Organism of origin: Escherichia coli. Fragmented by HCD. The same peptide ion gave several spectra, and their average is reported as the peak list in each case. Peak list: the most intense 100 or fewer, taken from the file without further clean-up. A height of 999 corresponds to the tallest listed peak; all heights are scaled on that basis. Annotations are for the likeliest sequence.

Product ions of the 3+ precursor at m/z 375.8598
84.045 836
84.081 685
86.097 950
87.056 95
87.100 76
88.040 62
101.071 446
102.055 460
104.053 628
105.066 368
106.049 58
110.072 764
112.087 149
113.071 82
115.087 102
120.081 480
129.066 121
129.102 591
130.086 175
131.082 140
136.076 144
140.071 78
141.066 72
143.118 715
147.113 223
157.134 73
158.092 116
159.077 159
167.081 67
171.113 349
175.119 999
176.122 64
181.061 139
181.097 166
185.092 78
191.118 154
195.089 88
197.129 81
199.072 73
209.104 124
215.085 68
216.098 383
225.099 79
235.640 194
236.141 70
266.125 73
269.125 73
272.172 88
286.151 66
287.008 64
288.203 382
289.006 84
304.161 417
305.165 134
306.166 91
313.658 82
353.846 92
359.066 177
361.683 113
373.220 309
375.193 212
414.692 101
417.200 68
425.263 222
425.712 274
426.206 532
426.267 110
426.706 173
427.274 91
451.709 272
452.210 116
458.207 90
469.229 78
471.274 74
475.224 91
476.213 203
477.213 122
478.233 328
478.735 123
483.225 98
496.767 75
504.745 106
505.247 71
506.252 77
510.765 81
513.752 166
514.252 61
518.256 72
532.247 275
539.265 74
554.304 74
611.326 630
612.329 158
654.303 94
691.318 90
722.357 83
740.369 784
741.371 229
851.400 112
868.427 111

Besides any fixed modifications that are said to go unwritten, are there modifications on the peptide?
No.

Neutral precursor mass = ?
(m/z − 1.00728) × 3 = 1124.558 Da.

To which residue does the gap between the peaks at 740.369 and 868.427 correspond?
The residue mass of glutamine (Q) is 128.059, which matches the gap of 128.058.

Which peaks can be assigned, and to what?
y1 at 175.12, y2 at 288.20, y3 at 425.26, y4 at 554.30, y5 at 611.33, y6 at 740.37, y7 at 868.43, y8++ at 478.23, y9++ at 513.75, b2 at 171.11, y1-NH3 at 158.09, y6-H2O at 722.36, y6-H2O++ at 361.68, y7-NH3 at 851.40, y7-H2O++ at 425.71, y7-NH3++ at 426.21, y8-H2O++ at 469.23, y9-H2O++ at 504.75, a2 at 143.12, int. AS-CO at 131.08, int. AS-H2O at 141.07, int. AS at 159.08, int. SQ at 216.10, imm E-H2O at 84.05, imm L/I at 86.10, imm Q at 101.07, imm E at 102.06, imm H at 110.07, imm R-NH3 at 112.09, imm L/I M+1 at 87.10, y1 M+1 at 176.12, y3 M+1 at 426.27, y7-NH3++ M+1 at 426.71, y8++ M+1 at 478.74, y9-H2O++ M+1 at 505.25, y9++ M+1 at 514.25, y5 M+1 at 612.33, y6 M+1 at 741.37

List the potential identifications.
VASQEGEHIR
Match probability: 99%

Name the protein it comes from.
tRNA-2-methylthio-N(6)-dimethylallyladenosine synthase (miaB, P0AEI1), residues 84 to 93.